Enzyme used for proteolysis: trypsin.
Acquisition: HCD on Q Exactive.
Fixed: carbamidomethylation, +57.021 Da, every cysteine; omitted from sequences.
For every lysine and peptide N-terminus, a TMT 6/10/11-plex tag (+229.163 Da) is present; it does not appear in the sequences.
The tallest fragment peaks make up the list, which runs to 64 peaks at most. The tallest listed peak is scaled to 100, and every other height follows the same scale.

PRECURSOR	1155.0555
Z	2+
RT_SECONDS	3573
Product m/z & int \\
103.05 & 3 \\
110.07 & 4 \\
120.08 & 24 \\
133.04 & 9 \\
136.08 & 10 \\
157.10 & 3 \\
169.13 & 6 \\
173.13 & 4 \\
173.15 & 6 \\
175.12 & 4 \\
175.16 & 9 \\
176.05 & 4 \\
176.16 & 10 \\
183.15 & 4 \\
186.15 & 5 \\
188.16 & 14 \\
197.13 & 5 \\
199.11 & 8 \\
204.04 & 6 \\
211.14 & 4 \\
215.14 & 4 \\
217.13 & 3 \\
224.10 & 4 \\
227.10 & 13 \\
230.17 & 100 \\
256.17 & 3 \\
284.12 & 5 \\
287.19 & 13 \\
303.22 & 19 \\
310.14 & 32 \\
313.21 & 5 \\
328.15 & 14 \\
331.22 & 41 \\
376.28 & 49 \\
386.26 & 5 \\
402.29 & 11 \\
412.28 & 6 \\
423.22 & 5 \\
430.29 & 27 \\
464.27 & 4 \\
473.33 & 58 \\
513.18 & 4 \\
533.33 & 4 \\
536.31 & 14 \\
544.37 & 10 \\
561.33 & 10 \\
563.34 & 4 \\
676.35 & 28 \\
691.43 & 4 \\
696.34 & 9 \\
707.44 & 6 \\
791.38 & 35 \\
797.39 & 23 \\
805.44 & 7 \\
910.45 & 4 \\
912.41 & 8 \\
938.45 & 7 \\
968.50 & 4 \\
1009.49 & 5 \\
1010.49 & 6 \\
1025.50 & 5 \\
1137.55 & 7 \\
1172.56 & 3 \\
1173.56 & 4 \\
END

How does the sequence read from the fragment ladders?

Precursor at m/z 1155.0555 and 2+, hence neutral mass 2308.096 Da.

y series from the C-terminal end, starting value H2O + H+ (19.018):
y1 376.28: +357.26 = K(+229.16)
y2 536.31: +160.03 = C(+57.02)
y3 696.34: +160.03 = C(+57.02)
y4 797.39: +101.05 = T
y5 912.41: +115.02 = D
y6 1025.50: +113.09 = L/I
y7 1172.56: +147.06 = F
Intact peptide (MH+) less the final y ion: 1136.54 = unidentified residues

The b series is read from the N-terminus and starts from a proton (1.007):
b1 331.22: +330.21 = T with the terminal +229.16
b2 430.29: +99.07 = V
b3 561.33: +131.04 = M
b4 676.35: +115.02 = D
b5 791.38: +115.03 = D
b6 938.45: +147.07 = F
b7 1009.49: +71.04 = A
b8 1137.55: +128.06 = Q

Sequence matched: TVMDDFAQFLDTCCK (theoretical mass 2308.094 Da). The ladders do not distinguish L from I.

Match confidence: 99%
Peak labels:
ion	m/z
y1	376.28
y2	536.31
y3	696.34
y4	797.39
y5	912.41
y6	1025.50
y7	1172.56
b1	331.22
b2	430.29
b3	561.33
b4	676.35
b5	791.38
b6	938.45
b7	1009.49
b8	1137.55
b2-H2O	412.28
a1	303.22
a2	402.29
a3	533.33
a6	910.45
imm(F)	120.08
imm(C(cam))	133.04
intact tag	230.17
b7 13C	1010.49
y7 13C	1173.56